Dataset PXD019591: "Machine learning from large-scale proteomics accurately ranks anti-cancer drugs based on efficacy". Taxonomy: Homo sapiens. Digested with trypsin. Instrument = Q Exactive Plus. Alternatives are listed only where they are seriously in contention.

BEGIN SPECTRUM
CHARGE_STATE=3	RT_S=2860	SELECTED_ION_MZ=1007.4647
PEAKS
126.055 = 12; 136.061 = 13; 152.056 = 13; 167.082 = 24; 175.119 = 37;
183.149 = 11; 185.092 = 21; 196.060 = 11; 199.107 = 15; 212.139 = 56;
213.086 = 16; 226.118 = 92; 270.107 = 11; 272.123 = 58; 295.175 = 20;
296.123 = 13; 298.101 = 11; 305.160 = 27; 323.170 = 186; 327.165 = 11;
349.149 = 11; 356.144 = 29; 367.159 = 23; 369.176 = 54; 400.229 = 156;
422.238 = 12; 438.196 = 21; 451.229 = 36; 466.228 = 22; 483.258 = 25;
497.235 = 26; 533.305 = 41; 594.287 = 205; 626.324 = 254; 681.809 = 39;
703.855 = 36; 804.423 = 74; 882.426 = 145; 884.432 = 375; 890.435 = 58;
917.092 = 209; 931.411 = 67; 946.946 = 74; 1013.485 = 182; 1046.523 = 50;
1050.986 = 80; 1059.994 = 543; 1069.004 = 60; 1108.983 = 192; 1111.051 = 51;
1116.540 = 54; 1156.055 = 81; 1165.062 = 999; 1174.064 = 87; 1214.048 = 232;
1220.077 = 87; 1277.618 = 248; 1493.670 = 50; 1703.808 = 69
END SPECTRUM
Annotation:
175.119 y1
185.092 internal-DP-CO
213.086 internal-DP
226.118 internal-PQ
270.107 internal-GDP
272.123 b3
323.170 internal-PPQ
356.144 internal-PEE
367.159 internal-GDPP
369.176 b4
400.229 y3
438.196 internal-DPPQ
466.228 b5
533.305 internal-PPQPL
594.287 b6
626.324 y5
703.855 y13-H3PO4++
804.423 b8
882.426 y16-H3PO4++
917.092 y24+++
931.411 y16++
946.946 y17-H3PO4++
1013.485 b10-NH3
1059.994 y19-H3PO4++
1108.983 y19++
1116.540 y20-H3PO4++
1165.062 y21-H3PO4++
1214.048 y21++
1277.618 y23-H3PO4++
Best hit: VGDPPQPLPEEPMEVQGAERAS[+79.9663]PEPQR 90%
Modifications: phosphorylation on S22
Intensity explained: 75%
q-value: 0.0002
Measured neutral mass: 3019.372 Da